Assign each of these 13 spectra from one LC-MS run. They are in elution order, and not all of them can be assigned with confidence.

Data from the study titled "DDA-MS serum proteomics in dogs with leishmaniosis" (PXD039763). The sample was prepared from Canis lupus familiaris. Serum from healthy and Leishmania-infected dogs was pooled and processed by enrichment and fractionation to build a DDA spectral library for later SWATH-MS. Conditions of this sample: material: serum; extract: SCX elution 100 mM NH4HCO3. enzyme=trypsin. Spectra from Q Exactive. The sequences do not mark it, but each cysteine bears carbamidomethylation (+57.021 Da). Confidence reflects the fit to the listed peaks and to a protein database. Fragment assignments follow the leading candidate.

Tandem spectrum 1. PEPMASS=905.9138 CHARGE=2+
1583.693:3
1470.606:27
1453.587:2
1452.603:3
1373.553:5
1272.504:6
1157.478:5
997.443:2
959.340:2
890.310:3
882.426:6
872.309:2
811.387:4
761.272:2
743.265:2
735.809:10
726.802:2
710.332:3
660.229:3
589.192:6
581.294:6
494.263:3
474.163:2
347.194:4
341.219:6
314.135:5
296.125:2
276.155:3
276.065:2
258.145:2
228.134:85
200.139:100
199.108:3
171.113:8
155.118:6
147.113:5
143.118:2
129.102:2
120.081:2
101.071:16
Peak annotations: none
Best candidate: no reliable match
Neutral mass: 1809.813 Da

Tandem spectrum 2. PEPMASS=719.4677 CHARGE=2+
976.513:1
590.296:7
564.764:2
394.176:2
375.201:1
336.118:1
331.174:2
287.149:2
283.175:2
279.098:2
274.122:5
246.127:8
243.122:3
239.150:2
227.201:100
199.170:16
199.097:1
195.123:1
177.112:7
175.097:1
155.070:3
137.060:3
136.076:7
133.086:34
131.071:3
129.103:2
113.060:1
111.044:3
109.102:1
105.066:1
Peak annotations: none
Best candidate: not identified
Neutral mass: 1436.921 Da

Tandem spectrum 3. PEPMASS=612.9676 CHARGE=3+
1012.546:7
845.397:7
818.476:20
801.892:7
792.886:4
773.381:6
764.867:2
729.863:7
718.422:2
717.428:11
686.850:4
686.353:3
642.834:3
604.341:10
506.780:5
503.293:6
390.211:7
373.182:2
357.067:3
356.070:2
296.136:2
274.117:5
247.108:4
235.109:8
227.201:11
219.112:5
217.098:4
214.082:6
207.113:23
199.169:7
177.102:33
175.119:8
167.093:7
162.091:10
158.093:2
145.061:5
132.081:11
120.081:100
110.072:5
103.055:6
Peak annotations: none
Best candidate: unknown
Neutral mass: 1835.881 Da

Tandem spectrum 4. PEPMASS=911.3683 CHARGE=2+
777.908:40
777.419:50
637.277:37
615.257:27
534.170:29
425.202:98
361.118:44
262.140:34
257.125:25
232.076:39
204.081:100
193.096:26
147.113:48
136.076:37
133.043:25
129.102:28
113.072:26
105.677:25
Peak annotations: y1 (147.113) | y2 (262.140) | y3 (425.202) | b2 (232.076) | b3 (361.118) | y1-H2O (129.102) | a1 (133.043) | a2 (204.081) | internal QQ (257.125) | imm(Y) (136.076)
Best candidate: CAEENCFMQQVYDK (confidence 0.90)
Intensity explained: 65%; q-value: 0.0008; Neutral mass: 1820.722 Da; Order not fixed by the main ion series: C1-A2, E4-V11

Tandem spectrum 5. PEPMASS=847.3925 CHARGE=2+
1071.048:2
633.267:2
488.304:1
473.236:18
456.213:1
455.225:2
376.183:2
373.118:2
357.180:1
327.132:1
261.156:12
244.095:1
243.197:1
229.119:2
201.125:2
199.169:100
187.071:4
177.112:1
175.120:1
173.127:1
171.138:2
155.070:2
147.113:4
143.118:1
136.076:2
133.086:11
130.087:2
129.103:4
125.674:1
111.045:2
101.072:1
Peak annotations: y1 (147.113) | y2 (261.156) | y3 (376.183) | y4 (473.236) | y5 (633.267) | b2 (187.071) | y1-H2O (129.103) | y1-NH3 (130.087) | y4-H2O (455.225) | y4-NH3 (456.213) | internal PDN (327.132) | internal CPD (373.118) | imm(Q) (101.072) | imm(Y) (136.076)
Best candidate: ADLDQYELLCPDNK (confidence 0.90)
Intensity explained: 30%; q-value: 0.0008; Neutral mass: 1692.770 Da; Order not fixed by the main ion series: A1-D2, L3-L9

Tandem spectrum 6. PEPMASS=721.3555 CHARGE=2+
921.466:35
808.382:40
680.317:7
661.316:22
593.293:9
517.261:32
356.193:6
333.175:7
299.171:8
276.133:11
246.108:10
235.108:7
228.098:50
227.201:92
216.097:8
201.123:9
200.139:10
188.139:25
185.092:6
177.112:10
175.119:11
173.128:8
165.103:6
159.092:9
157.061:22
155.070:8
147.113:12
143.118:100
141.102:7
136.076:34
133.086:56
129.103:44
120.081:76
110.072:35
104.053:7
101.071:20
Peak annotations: y1 (147.113) | y3 (333.175) | y5 (517.261) | y7 (661.316) | y8 (808.382) | y9 (921.466) | b3 (246.108) | y1-H2O (129.103) | b2-H2O (157.061) | b3-H2O (228.098) | imm(Q) (101.071) | imm(F) (120.081)
Best candidate: SSAFQLFGSPSGEK (confidence 0.98)
Intensity explained: 43%; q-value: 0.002; Neutral mass: 1440.696 Da; Order not fixed by the main ion series: S1-A3, F4-Q5, G8-S9, P10-S11, G12-E13

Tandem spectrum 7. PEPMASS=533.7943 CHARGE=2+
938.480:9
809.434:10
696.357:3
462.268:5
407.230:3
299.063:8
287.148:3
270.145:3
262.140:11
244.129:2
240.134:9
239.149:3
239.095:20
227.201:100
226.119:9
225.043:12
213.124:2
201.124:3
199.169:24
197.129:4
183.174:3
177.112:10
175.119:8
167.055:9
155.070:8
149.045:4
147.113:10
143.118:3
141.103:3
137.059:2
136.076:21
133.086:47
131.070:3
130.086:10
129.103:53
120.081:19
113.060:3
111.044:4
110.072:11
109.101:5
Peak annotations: y1 (147.113) | y2 (262.140) | y6 (696.357) | y7 (809.434) | y8 (938.480) | y1-H2O (129.103) | y1-NH3 (130.086) | y2-H2O (244.129) | b2-H2O (240.134) | imm(F) (120.081)
Best candidate: KELSSFIDK (confidence 0.95)
Intensity explained: 28%; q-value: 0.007; Neutral mass: 1065.574 Da; Order not fixed by the main ion series: S4-I7

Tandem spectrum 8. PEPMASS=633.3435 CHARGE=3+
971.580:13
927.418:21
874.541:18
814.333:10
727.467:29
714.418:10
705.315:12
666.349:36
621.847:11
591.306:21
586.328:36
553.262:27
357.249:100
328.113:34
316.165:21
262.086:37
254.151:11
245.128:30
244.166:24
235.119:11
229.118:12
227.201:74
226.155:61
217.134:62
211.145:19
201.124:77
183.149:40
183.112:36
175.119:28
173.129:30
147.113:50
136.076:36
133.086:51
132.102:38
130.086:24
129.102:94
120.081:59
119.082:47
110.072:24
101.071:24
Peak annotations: y1 (147.113) | y3 (357.249) | y7 (727.467) | y8 (874.541) | y9 (971.580) | b2 (262.086) | b7 (814.333) | b8 (927.418) | y1-H2O (129.102) | y1-NH3 (130.086) | b4-H2O++ (235.119) | internal PFA (316.165) | internal PDD (328.113) | internal PKPDD (553.262) | internal PKPDDI (666.349) | imm(F) (120.081)
Best candidate: TCPKPDDIPFATVVPLK (confidence 0.90)
Intensity explained: 42%; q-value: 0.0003; Neutral mass: 1897.009 Da; Order not fixed by the main ion series: T1-C2, P3-D7, A11-V14, P15-L16

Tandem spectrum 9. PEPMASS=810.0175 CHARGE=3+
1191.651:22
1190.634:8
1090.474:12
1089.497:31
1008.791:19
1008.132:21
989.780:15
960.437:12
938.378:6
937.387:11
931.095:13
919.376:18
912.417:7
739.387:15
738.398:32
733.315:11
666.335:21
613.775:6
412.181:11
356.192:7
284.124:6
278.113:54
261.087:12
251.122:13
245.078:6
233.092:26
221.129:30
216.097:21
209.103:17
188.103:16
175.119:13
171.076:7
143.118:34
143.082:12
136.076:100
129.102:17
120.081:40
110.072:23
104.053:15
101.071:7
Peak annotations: none
Best candidate: unassigned
Neutral mass: 2427.031 Da

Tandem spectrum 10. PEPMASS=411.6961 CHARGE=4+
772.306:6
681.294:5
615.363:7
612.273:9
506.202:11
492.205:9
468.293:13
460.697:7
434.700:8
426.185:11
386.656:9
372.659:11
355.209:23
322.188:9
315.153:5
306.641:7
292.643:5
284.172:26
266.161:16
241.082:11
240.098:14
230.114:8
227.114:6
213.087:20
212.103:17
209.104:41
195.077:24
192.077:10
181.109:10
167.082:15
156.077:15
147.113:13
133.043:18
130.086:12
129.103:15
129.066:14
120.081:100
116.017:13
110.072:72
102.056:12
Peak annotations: y1 (147.113) | y2 (284.172) | y3 (355.209) | y4 (468.293) | y5 (615.363) | y1-H2O (129.103) | y1-NH3 (130.086) | y2-H2O (266.161) | b2-H2O (240.098) | b2-NH3 (241.082) | b7-H2O++ (426.185) | b8-H2O++ (506.202) | a2 (230.114) | internal AH-CO (181.109) | internal AH (209.104) | internal PD (213.087) | internal LAH (322.188) | internal PDRNE (612.273) | internal PDRNEC (772.306) | imm(E) (102.056) | imm(H) (110.072) | imm(F) (120.081) | imm(C(cam)) (133.043)
Best candidate: QEPDRNECFLAHK (confidence 0.90)
Intensity explained: 72%; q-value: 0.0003; Neutral mass: 1642.755 Da; Order not fixed by the main ion series: Q1-C8

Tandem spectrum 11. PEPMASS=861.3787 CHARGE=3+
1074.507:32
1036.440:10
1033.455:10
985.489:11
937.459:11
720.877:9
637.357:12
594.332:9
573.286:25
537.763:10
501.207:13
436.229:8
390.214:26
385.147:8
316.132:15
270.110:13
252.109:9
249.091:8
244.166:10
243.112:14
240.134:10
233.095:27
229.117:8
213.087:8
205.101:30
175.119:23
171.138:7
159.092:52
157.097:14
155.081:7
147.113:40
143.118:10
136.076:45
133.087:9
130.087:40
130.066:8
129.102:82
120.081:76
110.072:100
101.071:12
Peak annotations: none
Best candidate: unknown
Neutral mass: 2581.114 Da

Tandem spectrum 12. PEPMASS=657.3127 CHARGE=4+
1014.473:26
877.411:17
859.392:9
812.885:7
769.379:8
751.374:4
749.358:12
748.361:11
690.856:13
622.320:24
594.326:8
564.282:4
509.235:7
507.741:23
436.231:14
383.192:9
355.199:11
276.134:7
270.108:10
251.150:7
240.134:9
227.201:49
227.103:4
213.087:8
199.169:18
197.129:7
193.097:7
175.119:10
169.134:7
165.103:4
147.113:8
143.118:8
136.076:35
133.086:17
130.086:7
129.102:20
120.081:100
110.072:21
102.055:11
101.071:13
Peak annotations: none
Best candidate: unidentified
Neutral mass: 2625.222 Da

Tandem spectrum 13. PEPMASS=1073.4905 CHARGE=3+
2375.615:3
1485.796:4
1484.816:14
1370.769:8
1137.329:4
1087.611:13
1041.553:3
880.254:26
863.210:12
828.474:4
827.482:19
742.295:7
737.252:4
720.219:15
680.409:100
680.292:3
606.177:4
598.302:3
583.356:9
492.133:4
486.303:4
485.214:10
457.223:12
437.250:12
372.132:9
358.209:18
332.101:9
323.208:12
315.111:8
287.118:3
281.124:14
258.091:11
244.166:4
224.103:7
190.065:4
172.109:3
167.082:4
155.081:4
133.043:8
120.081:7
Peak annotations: none
Best candidate: no confident match
Neutral mass: 3217.450 Da